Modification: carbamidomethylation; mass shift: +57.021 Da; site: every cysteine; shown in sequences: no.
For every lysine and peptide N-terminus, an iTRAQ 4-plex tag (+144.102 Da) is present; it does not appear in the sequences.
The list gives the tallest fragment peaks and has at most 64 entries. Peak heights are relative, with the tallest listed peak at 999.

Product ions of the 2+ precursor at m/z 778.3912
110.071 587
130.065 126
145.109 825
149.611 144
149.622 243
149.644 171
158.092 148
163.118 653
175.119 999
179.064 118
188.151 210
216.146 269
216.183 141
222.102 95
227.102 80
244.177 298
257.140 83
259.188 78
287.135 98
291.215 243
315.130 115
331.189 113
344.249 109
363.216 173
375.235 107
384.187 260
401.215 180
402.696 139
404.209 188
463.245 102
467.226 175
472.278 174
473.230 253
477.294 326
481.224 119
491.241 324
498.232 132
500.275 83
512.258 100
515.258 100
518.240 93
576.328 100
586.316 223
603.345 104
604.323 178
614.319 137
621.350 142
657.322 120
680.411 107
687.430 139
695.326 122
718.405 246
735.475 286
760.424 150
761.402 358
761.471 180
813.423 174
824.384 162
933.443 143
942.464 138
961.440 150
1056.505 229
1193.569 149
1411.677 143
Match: AFHNEAQVNPER - 99%
Modifications: only the fixed ones
Chemical formula: C64[13C]3H102N21[15N]O21
Matched intensity: 41%
Cleavages seen: 9 of 11
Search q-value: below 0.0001
Protein match: T-complex protein 1 subunit alpha (Tcp1, P11983)
Neutral mass: 1554.768 Da
Residues the ladder does not order: A6-Q7, P10-E11
Marked peaks: 175.119 y1, 145.109 tag ion, 110.071 imm H, 216.146 b1, 384.187 y3-NH3, 1056.505 y9, 188.151 a1, 401.215 y3, 472.278 a3, 813.423 y7, 363.216 b2, 1193.569 y10, 158.092 y1-NH3, 942.464 b7, 614.319 b4, 498.232 y4-NH3, 315.130 internal NEA, 515.258 y4, 512.258 b8-H2O 2+, 287.135 y2-NH3, 500.275 b3

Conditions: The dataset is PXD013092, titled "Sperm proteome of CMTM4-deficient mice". organism=Mus musculus. Recorded for this sample: material: sperm; itraq mix: Cmtm4 knockout and wild type. The digest was prepared with trypsin. What were the spectra measured on? Q Exactive.